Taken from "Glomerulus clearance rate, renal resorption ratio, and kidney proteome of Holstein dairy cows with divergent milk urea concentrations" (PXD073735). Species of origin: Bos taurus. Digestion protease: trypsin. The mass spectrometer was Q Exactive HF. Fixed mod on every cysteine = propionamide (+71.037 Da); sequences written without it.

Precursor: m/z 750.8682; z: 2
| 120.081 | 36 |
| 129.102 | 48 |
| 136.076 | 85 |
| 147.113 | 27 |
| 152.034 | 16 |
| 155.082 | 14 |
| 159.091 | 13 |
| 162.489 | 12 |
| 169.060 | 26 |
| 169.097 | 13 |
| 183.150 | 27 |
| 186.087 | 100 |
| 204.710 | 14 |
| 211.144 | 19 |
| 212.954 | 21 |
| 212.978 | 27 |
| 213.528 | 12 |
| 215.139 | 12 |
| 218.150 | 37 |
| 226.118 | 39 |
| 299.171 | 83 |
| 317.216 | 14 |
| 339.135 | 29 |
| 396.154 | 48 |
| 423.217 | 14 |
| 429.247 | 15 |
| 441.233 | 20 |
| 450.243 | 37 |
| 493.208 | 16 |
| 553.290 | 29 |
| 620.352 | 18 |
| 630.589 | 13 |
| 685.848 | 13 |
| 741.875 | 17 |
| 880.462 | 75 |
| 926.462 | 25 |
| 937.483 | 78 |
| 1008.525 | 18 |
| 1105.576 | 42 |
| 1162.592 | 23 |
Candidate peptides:
* (fo)-FYGPAGPYGIFAGR (fairly high, 85%)
Modifications: formylation on the N-terminus
Monoisotopic mass: 1499.7197 Da
Mass error: +1.4 ppm
Backbone bonds with an ion: 7 of 13
Protein: Membrane-associated progesterone receptor component 1 (PGRMC2, F6QJJ8)
Protein positions: 160-173
Species: Bos taurus
Order not fixed by the main ion series: F1-Y2, P7-Y8, G9-I10, F11-R14
Ions assigned: 450.243 -> y4, 620.352 -> y6, 880.462 -> y8, 937.483 -> y9, 1008.525 -> y10, 1105.576 -> y11, 553.290 -> y11++, 1162.592 -> y12, 339.135 -> b2, 396.154 -> b3, 493.208 -> b4, 741.875 -> precursor-H2O++, 155.082 -> internal GP, 169.097 -> internal PA, 226.118 -> internal GPA, 120.081 -> F immonium, 136.076 -> Y immonium